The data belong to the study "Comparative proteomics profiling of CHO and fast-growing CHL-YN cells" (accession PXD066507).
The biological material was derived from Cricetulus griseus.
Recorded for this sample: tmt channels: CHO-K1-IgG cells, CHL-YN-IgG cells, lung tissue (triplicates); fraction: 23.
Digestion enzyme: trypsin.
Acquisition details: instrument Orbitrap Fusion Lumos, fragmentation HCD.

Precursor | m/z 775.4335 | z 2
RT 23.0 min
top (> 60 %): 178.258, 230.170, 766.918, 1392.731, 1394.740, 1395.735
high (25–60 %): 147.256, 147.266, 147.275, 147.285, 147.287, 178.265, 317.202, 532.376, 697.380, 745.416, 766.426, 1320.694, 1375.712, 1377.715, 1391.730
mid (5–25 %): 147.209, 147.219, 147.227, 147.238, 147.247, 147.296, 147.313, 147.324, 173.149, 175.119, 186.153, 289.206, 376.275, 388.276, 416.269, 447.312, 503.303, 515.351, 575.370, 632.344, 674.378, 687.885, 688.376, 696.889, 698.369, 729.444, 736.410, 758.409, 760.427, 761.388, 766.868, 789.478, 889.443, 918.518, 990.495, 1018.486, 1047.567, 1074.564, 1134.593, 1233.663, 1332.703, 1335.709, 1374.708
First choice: [TMT6plex]-SVSEEQEK[TMT6plex]R
Chance of being right: 0.99
Elemental formula: C59[13C]8H114N16[15N]2O23
Precursor error: +0.7 ppm
Matched intensity: 35%
Protein: TBC1 domain family member 15 (Tbc1d15, A0A8C2MJC3)
Species: Cricetulus griseus
Observed mass: 1548.852 Da
Residues the ladder does not order: none
Peak assignments:
ion	m/z
prec-NH3 2+	766.918
cleaved tag	230.170
y2	532.376
b1	317.202
prec-H2O 2+	766.426
b7	1018.486
y8	1233.663
y7	1134.593
y1	175.119
y5	918.518
b4	632.344
b2	416.269
a2	388.276
b5	761.388
y4	789.478
b8 2+	688.376
a1	289.206
b3	503.303
b6	889.443
a7	990.495
y2-NH3	515.351
y6	1047.567